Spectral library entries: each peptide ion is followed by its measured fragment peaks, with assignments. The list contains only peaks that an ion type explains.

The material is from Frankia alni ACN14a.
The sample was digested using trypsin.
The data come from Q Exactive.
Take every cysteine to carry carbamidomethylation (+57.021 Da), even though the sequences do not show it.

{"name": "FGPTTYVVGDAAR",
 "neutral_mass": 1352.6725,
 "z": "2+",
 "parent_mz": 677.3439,
 "mz": [120.081, 127.087, 136.076, 155.082, 171.113, 175.119, 177.102, 181.097, 199.108, 205.097, 238.118, 246.156, 256.129, 265.118, 282.146, 300.157, 317.193, 385.187, 432.221, 467.241, 489.242, 517.769, 562.286, 575.298, 588.310, 687.379, 850.442, 933.475, 951.490, 1052.536, 1149.589, 1206.622],
 "int": [289, 71, 53, 115, 272, 231, 63, 235, 227, 74, 252, 48, 94, 60, 181, 83, 400, 127, 79, 48, 619, 73, 65, 159, 836, 877, 999, 50, 733, 286, 81, 70],
 "label": ["imm F", "int. GP-CO", "imm Y", "int. GP", "int. PT-CO", "y1", "a2", "int. PT-H2O", "int. PT", "b2", "int. GPT-H2O", "y2", "int. GPT", "int. TY", "int. PTT-H2O", "int. PTT", "y3", "b4-H2O", "y4", "y9-H2O^2", "y5", "y10-H2O^2", "int. PTTYV", "y11^2", "y6", "y7", "y8", "y9-H2O", "y9", "y10", "y11", "y12"]}
Assignment confidence: almost certain